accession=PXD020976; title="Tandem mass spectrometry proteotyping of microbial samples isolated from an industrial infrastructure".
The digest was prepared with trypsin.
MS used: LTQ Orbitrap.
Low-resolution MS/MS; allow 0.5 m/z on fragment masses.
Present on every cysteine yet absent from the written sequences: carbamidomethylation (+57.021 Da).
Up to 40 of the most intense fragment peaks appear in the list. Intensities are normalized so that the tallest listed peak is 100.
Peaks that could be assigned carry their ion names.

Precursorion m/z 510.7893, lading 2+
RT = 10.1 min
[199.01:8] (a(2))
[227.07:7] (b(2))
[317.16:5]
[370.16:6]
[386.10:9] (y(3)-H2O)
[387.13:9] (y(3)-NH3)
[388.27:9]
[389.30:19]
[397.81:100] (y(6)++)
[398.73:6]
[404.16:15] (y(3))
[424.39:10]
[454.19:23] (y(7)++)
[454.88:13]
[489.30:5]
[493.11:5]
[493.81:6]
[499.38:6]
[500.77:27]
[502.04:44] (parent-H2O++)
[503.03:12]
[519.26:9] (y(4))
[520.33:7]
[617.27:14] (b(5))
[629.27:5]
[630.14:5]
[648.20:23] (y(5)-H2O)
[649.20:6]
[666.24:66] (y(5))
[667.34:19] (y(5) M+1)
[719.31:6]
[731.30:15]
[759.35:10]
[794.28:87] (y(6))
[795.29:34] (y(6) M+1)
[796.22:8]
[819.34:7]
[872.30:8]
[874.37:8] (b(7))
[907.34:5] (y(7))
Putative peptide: ILKFDQEK
Estimated probability: 0.99
PTMs: none; Formula: C47H77N11O14; Matched intensity: 70%; Backbone bonds with an ion: 6 of 7; Precursor neutral mass: 1019.564 Da; Stretches of unproven order: Q6-E7